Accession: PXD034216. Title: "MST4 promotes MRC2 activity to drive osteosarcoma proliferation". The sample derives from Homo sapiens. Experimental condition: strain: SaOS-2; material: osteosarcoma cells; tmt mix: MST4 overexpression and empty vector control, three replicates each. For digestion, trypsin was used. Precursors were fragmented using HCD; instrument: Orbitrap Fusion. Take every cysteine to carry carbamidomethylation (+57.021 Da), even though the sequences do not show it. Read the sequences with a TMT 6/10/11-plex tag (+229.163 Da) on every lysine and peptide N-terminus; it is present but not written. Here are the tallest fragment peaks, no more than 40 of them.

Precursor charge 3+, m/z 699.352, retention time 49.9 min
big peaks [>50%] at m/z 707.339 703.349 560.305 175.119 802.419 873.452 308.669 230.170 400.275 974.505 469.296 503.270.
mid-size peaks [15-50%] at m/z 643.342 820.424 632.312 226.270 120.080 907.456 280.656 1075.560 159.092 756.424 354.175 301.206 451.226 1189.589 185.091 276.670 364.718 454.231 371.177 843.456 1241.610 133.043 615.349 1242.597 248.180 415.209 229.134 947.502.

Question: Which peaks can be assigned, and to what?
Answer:
133.04 immonium C(cam)
159.09 immonium W
175.12 y1
230.17 cleaved tag
301.21 b1
400.28 b2
415.21 y3-NH3
503.27 y4
560.31 b3
632.31 y5
643.34 b4-CH4SO
703.35 y6
707.34 b4
756.42 b5-CH4SO
802.42 y7
820.42 b5
843.46 b6-CH4SO
873.45 y8
907.46 b6
974.51 y9
1075.56 y10
1189.59 y11

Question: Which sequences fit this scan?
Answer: AVCM(+15.99)LSNTTAVAEAWAR
Probability: 99%